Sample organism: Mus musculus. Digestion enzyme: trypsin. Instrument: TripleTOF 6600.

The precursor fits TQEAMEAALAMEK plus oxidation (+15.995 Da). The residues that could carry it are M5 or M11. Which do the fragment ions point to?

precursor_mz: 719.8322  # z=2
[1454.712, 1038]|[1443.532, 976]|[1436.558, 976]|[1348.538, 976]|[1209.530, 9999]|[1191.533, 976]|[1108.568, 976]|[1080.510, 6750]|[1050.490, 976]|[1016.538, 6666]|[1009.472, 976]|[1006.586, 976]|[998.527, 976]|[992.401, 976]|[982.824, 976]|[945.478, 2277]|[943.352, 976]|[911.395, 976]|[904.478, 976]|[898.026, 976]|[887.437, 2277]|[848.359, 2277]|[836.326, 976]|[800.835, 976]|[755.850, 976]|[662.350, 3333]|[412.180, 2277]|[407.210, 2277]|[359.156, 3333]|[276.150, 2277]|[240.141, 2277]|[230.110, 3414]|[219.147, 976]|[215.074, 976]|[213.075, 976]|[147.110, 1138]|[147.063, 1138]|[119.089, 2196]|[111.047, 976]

The evidence from y3 at 407.210, y6 at 662.350 and b8 at 848.359 fits M5 and not M11. Answer: M5 (TQEAM[Oxidation]EAALAMEK).

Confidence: 0.95
Explained peaks: [(147.110, "y1"), (230.110, "b2"), (276.150, "y2"), (359.156, "b3"), (407.210, "y3"), (412.180, "b4-H2O"), (662.350, "y6"), (848.359, "b8"), (945.478, "y9-CH4SO"), (1009.472, "y9"), (1080.510, "y10"), (1191.533, "y11-H2O"), (1209.530, "y11")]